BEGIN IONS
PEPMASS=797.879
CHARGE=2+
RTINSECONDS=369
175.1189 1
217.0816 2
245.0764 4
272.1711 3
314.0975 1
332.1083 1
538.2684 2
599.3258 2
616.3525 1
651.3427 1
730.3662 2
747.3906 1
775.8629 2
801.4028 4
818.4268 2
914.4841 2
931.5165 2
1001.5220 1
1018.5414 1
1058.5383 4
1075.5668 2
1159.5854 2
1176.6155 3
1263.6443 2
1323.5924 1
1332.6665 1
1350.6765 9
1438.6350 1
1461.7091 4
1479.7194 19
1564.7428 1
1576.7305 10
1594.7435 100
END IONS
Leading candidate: DESSTGSLAMSTRPR [0.99]
Share of listed intensity explained: 91%
Bond coverage: 12 of 14
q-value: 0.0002
Measured neutral mass: 1593.743 Da
Order taken from the database: S11-R13
Annotated peaks: y1 (175.1189), a2 (217.0816), b2 (245.0764), y2 (272.1711), b3-18 (314.0975), b3 (332.1083), y5-17 (599.3258), y5 (616.3525), y6-17 (730.3662), y6 (747.3906), y7-17 (801.4028), y7 (818.4268), y8-17 (914.4841), y8 (931.5165), y9-17 (1001.5220), y9 (1018.5414), y10-17 (1058.5383), y10 (1075.5668), y11-17 (1159.5854), y11 (1176.6155), y12 (1263.6443), b13 (1323.5924), y13-18 (1332.6665), y13 (1350.6765), y14-18 (1461.7091), y14 (1479.7194), parent (1594.7435)

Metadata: Cleaved with trypsin. The measurements were made on Orbitrap Fusion Lumos.